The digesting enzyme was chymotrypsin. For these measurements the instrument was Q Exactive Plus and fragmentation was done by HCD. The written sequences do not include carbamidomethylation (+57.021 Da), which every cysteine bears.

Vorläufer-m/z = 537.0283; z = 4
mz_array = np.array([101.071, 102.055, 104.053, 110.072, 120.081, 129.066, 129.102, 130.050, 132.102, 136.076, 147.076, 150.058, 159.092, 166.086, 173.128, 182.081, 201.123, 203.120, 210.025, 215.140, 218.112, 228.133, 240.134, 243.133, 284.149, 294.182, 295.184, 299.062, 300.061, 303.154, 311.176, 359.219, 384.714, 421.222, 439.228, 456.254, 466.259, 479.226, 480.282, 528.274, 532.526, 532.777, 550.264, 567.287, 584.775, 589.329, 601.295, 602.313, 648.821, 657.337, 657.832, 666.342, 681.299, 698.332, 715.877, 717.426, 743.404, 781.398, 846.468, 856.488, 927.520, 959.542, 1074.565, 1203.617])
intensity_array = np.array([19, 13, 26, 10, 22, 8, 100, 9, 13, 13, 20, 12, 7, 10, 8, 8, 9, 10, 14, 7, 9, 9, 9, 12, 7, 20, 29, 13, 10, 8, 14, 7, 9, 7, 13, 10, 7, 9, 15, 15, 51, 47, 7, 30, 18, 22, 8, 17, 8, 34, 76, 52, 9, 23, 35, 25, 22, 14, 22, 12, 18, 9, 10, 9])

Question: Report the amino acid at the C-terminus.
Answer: Leucine or isoleucine, i.e. L/I.

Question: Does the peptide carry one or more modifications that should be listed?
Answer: Negative.

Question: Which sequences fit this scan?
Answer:
#1 QQKAQMVQEDLEKTRAEL, very strong

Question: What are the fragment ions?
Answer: 657.832: y11-NH3^2; 666.342: y11^2; 532.526: parent-H2O^4; 532.777: parent-NH3^4; 715.877: y12^2; 657.337: y11-H2O^2; 567.287: b5-NH3; 104.053: M immonium; 717.426: y6; 698.332: b6-NH3; 589.329: y5; 846.468: y7; 101.071: a1; 584.775: b10-H2O^2; 602.313: y10^2; 480.282: y8^2; 781.398: y13^2; 132.102: y1; 439.228: b4-NH3; 102.055: E immonium; 243.133: y2-H2O; 456.254: b4; 1203.617: y10; 228.133: int(VQ); 959.542: y8; 284.149: b5-NH3^2; 359.219: y6^2